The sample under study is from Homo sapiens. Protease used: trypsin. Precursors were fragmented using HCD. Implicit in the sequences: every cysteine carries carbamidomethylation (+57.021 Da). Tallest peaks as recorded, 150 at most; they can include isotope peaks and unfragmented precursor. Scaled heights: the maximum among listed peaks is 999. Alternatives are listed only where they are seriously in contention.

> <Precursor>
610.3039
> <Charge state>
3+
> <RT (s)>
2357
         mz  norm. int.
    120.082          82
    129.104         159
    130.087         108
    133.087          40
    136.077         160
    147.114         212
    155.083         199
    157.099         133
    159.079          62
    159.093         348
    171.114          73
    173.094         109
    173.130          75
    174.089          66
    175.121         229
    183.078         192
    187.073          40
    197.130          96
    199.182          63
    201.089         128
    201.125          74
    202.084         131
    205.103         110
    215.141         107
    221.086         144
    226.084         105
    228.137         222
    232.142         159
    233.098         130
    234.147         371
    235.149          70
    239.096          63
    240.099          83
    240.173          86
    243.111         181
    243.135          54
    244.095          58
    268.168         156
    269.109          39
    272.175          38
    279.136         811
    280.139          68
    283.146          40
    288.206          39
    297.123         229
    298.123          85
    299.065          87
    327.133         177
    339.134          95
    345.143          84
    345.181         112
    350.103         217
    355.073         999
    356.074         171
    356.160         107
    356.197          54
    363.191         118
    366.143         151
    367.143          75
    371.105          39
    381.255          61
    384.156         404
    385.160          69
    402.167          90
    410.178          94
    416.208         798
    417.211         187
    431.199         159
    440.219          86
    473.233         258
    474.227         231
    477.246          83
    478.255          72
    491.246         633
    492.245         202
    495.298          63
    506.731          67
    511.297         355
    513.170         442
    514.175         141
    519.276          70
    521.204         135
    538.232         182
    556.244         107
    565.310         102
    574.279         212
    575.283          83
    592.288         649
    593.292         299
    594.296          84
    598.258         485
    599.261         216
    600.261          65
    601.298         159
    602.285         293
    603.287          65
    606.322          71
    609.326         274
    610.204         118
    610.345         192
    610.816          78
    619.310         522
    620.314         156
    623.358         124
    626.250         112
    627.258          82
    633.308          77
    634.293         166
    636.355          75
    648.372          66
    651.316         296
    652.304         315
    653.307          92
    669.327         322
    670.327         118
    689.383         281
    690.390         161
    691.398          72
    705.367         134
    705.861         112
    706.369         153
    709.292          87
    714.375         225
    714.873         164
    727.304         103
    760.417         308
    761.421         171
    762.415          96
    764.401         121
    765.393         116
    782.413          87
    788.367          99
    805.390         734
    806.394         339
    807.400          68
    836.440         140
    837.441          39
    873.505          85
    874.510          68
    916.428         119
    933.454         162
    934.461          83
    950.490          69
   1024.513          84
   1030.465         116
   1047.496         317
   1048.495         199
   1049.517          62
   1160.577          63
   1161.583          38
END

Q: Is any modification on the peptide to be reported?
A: No reportable modification.

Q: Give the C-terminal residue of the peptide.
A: Residue: lysine (K).

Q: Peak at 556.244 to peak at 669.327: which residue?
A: The separation is 113.083, consistent with leucine or isoleucine (L/I) at residue mass 113.084.

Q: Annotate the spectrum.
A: 147.114 y1, 234.147 y2, 363.191 y3, 491.246 y4, 619.310 y5, 805.390 y6, 933.454 y7, 1047.496 y8, 1160.577 y9, 714.375 y12(2+), 201.089 b2, 402.167 b4, 556.244 b6, 669.327 b7, 782.413 b8, 1024.513 b10, 129.104 y1-18, 130.087 y1-17, 345.181 y3-18, 474.227 y4-17, 601.298 y5-18, 602.285 y5-17, 788.367 y6-17, 916.428 y7-17, 1030.465 y8-17, 705.367 y12-18(2+), 183.078 b2-18, 297.123 b3-18, 384.156 b4-18, 538.232 b6-18, 651.316 b7-18, 652.304 b7-17, 764.401 b8-18, 765.393 b8-17, 173.094 a2, 155.083 int PG, 171.114 int GI, 174.089 int NS-28, 202.084 int NS, 228.137 int IN, 243.111 int NQ, 268.168 int PGI, 327.133 int QES-18, 345.143 int QES, 356.160 int NSPG, 356.197 int INQ, 381.255 int PGII, 495.298 int PGIIN, 623.358 int PGIINQ, 159.093 immonium W, 235.149 y2 iso1, 298.123 b3-18 iso1, 385.160 b4-18 iso1, 492.245 y4 iso1, 603.287 y5-17 iso1, 620.314 y5 iso1, 653.307 b7-17 iso1, 670.327 b7 iso1, 714.873 y12(2+) iso1, 806.394 y6 iso1, 807.400 y6 iso2, 934.461 y7 iso1, 1048.495 y8 iso1, 1161.583 y9 iso1

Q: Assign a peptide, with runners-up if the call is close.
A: EANSPGIINQWQQESK (0.99)

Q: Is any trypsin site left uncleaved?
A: Missed cleavages: none.